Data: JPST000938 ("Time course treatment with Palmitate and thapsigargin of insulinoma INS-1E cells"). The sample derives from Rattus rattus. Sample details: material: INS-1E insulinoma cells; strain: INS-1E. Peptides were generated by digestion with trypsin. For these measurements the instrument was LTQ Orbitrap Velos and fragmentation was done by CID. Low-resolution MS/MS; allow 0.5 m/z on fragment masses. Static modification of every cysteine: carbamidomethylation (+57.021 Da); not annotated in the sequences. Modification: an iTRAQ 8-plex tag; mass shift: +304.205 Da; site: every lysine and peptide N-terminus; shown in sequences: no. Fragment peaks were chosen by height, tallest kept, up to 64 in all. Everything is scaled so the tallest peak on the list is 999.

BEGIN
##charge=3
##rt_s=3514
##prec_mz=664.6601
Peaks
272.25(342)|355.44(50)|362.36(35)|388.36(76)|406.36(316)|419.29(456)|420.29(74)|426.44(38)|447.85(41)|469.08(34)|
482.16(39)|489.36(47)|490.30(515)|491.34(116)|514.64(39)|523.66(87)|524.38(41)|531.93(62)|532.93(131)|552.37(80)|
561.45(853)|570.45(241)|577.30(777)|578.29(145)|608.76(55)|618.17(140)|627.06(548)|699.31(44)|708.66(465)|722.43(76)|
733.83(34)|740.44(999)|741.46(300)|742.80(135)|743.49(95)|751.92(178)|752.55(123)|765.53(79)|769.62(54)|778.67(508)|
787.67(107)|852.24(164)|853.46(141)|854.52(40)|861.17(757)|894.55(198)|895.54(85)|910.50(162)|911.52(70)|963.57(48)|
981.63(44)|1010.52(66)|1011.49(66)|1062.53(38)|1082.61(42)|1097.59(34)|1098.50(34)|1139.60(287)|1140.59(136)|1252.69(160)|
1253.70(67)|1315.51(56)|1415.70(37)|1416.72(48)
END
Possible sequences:
#1 TPDFESTGLYSAM(+15.99)PR (prob. 0.99)
Formula: C80[13C]7H134N21[15N]O29S; Monoisotopic mass: 1990.9613 Da; Error: -1.4 ppm; Bond coverage: 11 of 14; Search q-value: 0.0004; Precursor neutral mass: 1990.958 Da; Stretches of unproven order: P2-F4, P14-R15
Peaks accounted for:
y_2: 272.25
b_1: 406.36
y_3: 419.29
y_3 isotope: 420.29
y_4: 490.30
y_4 isotope: 491.34
b_7-H2O 2+: 532.93
b_8-H2O 2+: 561.45
b_8 2+: 570.45
y_5: 577.30
y_5 isotope: 578.29
b_9 2+: 627.06
b_10 2+: 708.66
y_6-H2O: 722.43
y_6: 740.44
y_6 isotope: 741.46
b_11 2+: 751.92
b_4: 765.53
b_12-H2O 2+: 778.67
b_12 2+: 787.67
b_13-H2O 2+: 852.24
b_13 2+: 861.17
b_5: 894.55
b_5 isotope: 895.54
y_8: 910.50
y_8 isotope: 911.52
b_6-H2O: 963.57
b_6: 981.63
y_9: 1011.49
b_7: 1082.61
y_10: 1098.50
b_8: 1139.60
b_8 isotope: 1140.59
b_9: 1252.69
b_9 isotope: 1253.70
b_10: 1415.70